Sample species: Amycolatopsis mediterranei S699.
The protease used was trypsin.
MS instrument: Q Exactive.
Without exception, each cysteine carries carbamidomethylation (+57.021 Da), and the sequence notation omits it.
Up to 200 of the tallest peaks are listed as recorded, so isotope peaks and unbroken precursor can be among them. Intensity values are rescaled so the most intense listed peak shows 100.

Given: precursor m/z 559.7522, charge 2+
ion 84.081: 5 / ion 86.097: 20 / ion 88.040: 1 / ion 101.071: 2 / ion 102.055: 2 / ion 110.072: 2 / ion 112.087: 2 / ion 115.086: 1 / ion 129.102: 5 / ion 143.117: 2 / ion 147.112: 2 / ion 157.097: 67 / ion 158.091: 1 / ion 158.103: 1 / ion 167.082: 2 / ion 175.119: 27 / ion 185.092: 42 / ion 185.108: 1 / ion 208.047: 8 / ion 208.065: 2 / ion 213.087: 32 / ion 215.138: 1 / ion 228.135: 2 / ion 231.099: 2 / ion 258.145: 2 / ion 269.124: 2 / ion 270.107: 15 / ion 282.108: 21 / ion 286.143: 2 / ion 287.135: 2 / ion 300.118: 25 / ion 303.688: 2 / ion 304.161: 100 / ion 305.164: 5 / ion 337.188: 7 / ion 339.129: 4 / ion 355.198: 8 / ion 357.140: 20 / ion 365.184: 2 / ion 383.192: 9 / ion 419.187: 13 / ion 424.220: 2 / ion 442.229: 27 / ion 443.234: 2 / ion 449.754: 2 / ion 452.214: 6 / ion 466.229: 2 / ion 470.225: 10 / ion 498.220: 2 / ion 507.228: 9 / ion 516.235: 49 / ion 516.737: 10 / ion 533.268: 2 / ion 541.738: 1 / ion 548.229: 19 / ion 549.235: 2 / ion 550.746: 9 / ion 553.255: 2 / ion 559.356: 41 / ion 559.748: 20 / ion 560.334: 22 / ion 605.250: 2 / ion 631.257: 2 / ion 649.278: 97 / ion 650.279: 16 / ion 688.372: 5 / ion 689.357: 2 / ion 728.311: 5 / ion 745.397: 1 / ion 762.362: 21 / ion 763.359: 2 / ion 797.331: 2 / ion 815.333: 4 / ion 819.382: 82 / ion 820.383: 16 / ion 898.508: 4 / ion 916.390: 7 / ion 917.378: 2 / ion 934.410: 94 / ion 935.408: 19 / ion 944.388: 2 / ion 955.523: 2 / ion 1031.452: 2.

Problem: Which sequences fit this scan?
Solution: SPDGLTEDER (almost certain)

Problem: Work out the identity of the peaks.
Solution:
86.097	immonium L/I
88.040	immonium D
102.055	immonium E
112.087	immonium R-NH3
157.097	a2
158.091	y1-NH3
167.082	b2-H2O
175.119	y1
185.092	b2
213.087	int(PD)
215.138	int(LT)
231.099	int(TE)
270.107	int(PDG)
282.108	b3-H2O
287.135	y2-NH3
300.118	b3
304.161	y2
305.164	y2 iso1
339.129	b4-H2O
357.140	b4
383.192	int(PDGL)
419.187	y3
442.229	a5
443.234	a5 iso1
452.214	b5-H2O
470.225	b5
507.228	y9-H2O²⁺
516.235	y9²⁺
516.737	y9²⁺ iso1
548.229	y4
549.235	y4 iso1
550.746	p-H2O²⁺
553.255	b6-H2O
559.748	p²⁺
649.278	y5
650.279	y5 iso1
762.362	y6
763.359	y6 iso1
797.331	b8-H2O
815.333	b8
819.382	y7
820.383	y7 iso1
916.390	y8-H2O
917.378	y8-NH3
934.410	y8
935.408	y8 iso1
944.388	b9

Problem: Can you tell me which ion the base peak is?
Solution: The ion observed at m/z 304.161 is y2. It represents the last 2 residues (ER), charge 1+.

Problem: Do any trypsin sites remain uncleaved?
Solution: There are none.